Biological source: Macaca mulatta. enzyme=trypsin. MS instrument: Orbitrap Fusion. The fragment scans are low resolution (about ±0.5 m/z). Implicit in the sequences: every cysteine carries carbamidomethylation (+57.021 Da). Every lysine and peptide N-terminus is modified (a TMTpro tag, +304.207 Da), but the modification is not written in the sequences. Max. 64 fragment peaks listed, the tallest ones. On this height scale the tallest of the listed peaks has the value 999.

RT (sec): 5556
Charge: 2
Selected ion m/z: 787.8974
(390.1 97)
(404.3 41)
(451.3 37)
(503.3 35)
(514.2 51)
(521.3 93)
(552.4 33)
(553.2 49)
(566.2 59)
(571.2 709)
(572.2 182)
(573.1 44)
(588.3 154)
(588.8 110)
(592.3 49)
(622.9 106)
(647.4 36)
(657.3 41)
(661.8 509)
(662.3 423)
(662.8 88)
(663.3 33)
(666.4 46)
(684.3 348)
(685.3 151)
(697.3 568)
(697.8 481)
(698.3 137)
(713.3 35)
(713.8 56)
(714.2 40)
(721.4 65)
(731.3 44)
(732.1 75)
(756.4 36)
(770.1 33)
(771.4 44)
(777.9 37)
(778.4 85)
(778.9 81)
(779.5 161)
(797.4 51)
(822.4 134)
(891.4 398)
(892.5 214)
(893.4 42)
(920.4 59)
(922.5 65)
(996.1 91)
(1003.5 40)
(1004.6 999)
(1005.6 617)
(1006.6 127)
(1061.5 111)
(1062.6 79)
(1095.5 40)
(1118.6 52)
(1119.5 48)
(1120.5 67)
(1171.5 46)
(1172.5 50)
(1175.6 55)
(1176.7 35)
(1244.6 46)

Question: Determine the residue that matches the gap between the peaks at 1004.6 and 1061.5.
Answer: The step is 56.9; glycine (G) has residue mass 57.0 and matches it.

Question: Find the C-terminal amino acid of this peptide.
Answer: Tyrosine (Y).

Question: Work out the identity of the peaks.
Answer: 404.3 -> b1+, 514.2 -> y5+, 571.2 -> y6+, 572.2 -> y6+ isotope, 647.4 -> b3+, 684.3 -> y7+, 685.3 -> y7+ isotope, 778.4 -> b4+, 778.9 -> precursor-H2O++, 797.4 -> y8+, 891.4 -> b5+, 892.5 -> b5+ isotope, 1004.6 -> b6+, 1005.6 -> b6+ isotope, 1061.5 -> b7+, 1062.6 -> b7+ isotope, 1118.6 -> b8+, 1171.5 -> y11+, 1175.6 -> b9+, 1176.7 -> b9+ isotope

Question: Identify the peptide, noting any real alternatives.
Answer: VNEMIIGGGM[Oxidation]AY [firm]

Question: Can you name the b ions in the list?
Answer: b1, b3, b4, b5, b6, b7, b8 and b9.

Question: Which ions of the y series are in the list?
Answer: y5, y6, y7, y8 and y11.